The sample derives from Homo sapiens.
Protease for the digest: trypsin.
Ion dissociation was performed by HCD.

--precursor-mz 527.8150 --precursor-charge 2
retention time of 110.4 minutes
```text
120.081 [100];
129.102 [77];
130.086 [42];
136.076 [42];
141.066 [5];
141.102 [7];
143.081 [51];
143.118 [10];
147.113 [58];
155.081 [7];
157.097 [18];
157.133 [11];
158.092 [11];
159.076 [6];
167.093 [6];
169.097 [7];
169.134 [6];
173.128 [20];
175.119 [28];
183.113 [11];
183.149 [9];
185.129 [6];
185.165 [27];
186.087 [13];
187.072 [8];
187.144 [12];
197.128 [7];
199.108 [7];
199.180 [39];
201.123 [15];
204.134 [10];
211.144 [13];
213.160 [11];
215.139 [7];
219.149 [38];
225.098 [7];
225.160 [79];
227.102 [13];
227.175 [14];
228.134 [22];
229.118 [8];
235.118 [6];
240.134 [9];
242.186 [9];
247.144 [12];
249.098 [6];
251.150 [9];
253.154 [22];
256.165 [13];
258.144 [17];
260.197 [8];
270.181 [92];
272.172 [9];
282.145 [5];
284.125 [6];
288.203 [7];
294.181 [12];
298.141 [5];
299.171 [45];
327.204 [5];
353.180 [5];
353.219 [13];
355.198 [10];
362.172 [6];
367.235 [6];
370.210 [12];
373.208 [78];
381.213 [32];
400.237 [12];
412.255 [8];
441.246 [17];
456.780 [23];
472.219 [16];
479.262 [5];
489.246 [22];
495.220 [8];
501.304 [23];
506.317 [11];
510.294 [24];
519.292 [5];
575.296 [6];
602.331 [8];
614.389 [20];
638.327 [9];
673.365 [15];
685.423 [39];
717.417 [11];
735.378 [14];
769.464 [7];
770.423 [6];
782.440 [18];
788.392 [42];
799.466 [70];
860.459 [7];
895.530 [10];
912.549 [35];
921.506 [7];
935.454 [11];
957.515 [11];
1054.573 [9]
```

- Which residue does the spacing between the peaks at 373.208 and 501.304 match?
  Observed 128.096, residue mass 128.095, matched to lysine (K).

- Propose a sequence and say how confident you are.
  * (+43.01)-VLNALKPEK [99%]

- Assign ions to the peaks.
  y1-H2O at 129.10, y1-NH3 at 130.09, b1 at 143.08, y1 at 147.11, b2 at 256.17, y2-H2O at 258.14, internal LNA at 299.17, b3-NH3 at 353.18, y3-H2O at 355.20, b3 at 370.21, y3 at 373.21, y7 2+ at 400.24, internal LNAL at 412.26, b4 at 441.25, y8 2+ at 456.78, y4 at 501.30, y5 at 614.39, y6 at 685.42, y7-NH3 at 782.44, y7 at 799.47, y8-NH3 at 895.53, y8 at 912.55

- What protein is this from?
  Monofunctional C1-tetrahydrofolate synthase, mitochondrial (MTHFD1L, Q6UB35), residues 169 to 177.

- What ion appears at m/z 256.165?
  m/z 256.165 = b2; the first 2 residues (VL), charge 1+.

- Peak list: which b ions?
  b1, b2, b3 and b4.